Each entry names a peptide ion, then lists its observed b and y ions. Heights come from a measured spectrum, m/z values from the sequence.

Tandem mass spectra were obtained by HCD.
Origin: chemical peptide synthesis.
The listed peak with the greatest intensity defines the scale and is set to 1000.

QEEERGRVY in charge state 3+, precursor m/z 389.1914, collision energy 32
182.081 [320] = y1
281.150 [70] = y2
325.690 [300] = y5^2
390.212 [710] = y6^2
454.733 [1000] = y7^2
494.272 [380] = y4
519.254 [480] = y8^2

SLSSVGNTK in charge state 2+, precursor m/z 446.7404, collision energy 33
147.113 [290] = y1
201.123 [430] = b2
248.160 [150] = y2
288.155 [20] = b3
362.203 [90] = y3
419.225 [370] = y4
518.293 [240] = y5
605.325 [230] = y6
692.357 [1000] = y7

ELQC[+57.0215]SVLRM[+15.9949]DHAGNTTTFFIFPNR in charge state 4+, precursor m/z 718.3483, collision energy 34
175.119 [290] = y1
193.611 [40] = y3^2
243.134 [80] = b2
267.145 [170] = y4^2
289.162 [40] = y2
371.193 [30] = b3
386.215 [690] = y3
533.283 [1000] = y4
646.367 [680] = y5
693.319 [50] = b11^2
728.837 [80] = b12^2
743.378 [30] = y13^2
757.348 [40] = b13^2
793.436 [490] = y6
814.369 [120] = b14^2
864.893 [50] = b15^2
940.504 [190] = y7
965.941 [80] = b17^2
1039.475 [80] = b18^2
1041.552 [90] = y8
1169.551 [30] = b20^2
1248.571 [30] = b10

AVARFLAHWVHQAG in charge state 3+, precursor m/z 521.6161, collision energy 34
147.076 [170] = y2
171.113 [200] = b2
242.150 [40] = b3
275.135 [110] = y3
398.251 [70] = b4
412.194 [180] = y4
417.704 [50] = y7^2
433.753 [580] = b8^2
511.262 [80] = y5
526.793 [700] = b9^2
545.319 [90] = b5
576.327 [570] = b10^2
644.857 [670] = b11^2
658.404 [210] = b6
696.868 [60] = y12^2
697.342 [150] = y6
708.886 [60] = b12^2
729.441 [1000] = b7
834.401 [50] = y7
866.500 [410] = b8
1052.579 [100] = b9
1151.647 [390] = b10

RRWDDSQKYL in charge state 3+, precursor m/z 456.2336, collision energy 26
132.102 [120] = y1
157.108 [20] = b2^2
295.165 [200] = y2
307.662 [130] = b4^2
365.175 [190] = b5^2
408.691 [40] = b6^2
423.260 [20] = y3
472.720 [160] = b7^2
536.768 [1000] = b8^2
614.316 [10] = b4
618.299 [120] = b9^2
638.351 [20] = y5
729.343 [30] = b5
753.378 [20] = y6

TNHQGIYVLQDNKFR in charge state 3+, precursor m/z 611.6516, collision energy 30
175.119 [215] = y1
216.098 [65] = b2
282.666 [43] = y4^2
322.187 [54] = y2
353.157 [183] = b3
404.209 [65] = y6^2
407.696 [54] = b7^2
450.282 [54] = y3
457.230 [54] = b8^2
460.751 [333] = y7^2
481.215 [151] = b4
510.285 [65] = y8^2
538.237 [43] = b5
564.325 [269] = y4
591.817 [204] = y9^2
651.321 [301] = b6
676.870 [280] = y11^2
679.352 [473] = y5
740.899 [226] = y12^2
807.411 [1000] = y6
809.428 [237] = y13^2
814.384 [484] = b7
913.453 [290] = b8
920.495 [709] = y7
1019.563 [129] = y8
1026.537 [65] = b9
1182.627 [54] = y9

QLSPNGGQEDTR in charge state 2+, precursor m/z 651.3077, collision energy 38
175.119 [300] = y1
242.150 [210] = b2
276.167 [1000] = y2
329.182 [140] = b3
391.194 [100] = y3
487.220 [100] = y9^2
520.236 [80] = y4
648.295 [30] = y5
705.316 [110] = y6
762.338 [390] = y7
876.381 [290] = y8
973.433 [820] = y9
1060.465 [500] = y10

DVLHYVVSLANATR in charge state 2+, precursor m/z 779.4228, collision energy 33
175.119 [80] = y1
215.103 [200] = b2
276.167 [20] = y2
328.187 [40] = b3
347.204 [30] = y3
461.247 [50] = y4
465.246 [620] = b4
532.284 [110] = y5
615.833 [580] = y11^2
628.309 [370] = b5
645.368 [90] = y6
672.375 [90] = y12^2
721.909 [20] = y13^2
727.377 [180] = b6
732.400 [410] = y7
826.446 [70] = b7
831.468 [630] = y8
913.478 [20] = b8
930.537 [870] = y9
1093.600 [1000] = y10
1230.659 [200] = y11
1343.743 [20] = y12

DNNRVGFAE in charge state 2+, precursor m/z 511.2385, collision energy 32
148.060 [1000] = y1
219.098 [580] = y2
230.077 [90] = b2
500.221 [290] = b4
599.290 [160] = b5
656.311 [420] = b6
678.357 [60] = y6
792.400 [310] = y7
803.379 [870] = b7
874.417 [420] = b8